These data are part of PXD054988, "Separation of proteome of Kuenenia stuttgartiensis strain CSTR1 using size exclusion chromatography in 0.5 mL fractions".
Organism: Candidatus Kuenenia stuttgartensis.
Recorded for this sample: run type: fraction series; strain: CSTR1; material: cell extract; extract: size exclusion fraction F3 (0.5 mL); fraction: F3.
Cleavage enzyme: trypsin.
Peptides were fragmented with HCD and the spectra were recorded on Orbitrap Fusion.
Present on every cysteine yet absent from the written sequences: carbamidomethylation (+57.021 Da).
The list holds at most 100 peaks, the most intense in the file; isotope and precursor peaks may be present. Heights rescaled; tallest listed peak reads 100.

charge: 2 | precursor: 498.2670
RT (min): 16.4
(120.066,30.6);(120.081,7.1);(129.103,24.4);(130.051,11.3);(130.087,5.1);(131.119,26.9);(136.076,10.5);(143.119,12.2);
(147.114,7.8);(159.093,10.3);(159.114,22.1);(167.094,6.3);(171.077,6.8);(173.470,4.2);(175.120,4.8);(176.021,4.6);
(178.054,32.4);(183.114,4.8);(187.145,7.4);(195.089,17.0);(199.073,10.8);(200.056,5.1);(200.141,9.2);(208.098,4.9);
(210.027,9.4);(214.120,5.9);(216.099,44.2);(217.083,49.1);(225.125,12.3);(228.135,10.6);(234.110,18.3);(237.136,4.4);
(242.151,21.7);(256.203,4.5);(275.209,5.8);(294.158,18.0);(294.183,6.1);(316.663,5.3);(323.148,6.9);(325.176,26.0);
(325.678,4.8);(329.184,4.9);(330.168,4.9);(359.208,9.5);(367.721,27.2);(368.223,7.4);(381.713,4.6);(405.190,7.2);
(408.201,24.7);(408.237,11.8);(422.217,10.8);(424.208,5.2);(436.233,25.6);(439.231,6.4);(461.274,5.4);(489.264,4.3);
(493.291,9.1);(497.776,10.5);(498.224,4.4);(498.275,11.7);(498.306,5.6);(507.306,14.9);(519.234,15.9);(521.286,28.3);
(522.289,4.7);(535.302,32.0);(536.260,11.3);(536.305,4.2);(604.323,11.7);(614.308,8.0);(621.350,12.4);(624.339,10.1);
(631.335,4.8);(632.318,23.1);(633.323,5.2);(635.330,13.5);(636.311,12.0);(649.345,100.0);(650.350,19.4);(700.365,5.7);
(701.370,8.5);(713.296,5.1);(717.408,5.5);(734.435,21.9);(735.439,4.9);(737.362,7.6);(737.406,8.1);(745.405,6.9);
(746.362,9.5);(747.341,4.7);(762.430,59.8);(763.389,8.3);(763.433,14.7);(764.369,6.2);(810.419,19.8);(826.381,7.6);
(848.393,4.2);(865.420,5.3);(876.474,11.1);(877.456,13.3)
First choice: LQGHVNINT - near certain
Calculated mass: 994.5196 Da; Intensity explained: 55%; Cleavages seen: 6 of 8; Neutral mass: 994.519 Da
Annotated peaks:
120.066	y1
167.094	internal GH-CO
195.089	internal GH
200.141	internal NI-CO
214.120	internal VN
216.099	y2-H2O
217.083	y2-NH3
225.125	b2-NH3
228.135	internal NI
234.110	y2
237.136	internal HV
242.151	b2
294.158	internal GHV
316.663	b6-NH3²⁺
323.148	internal QGH
325.176	b6²⁺
325.678	b6²⁺ iso1
329.184	y3-H2O
330.168	y3-NH3
408.201	internal GHVN
408.237	a4
422.217	internal QGHV
436.233	b4
489.264	p-H2O²⁺
507.306	a5
535.302	b5
536.305	b5 iso1
621.350	a6
631.335	b6-H2O
632.318	b6-NH3
633.323	b6-NH3 iso1
649.345	b6
650.350	b6 iso1
734.435	a7
735.439	a7 iso1
737.362	y7-NH3
745.405	b7-NH3
762.430	b7
763.433	b7 iso1
865.420	y8-NH3
876.474	b8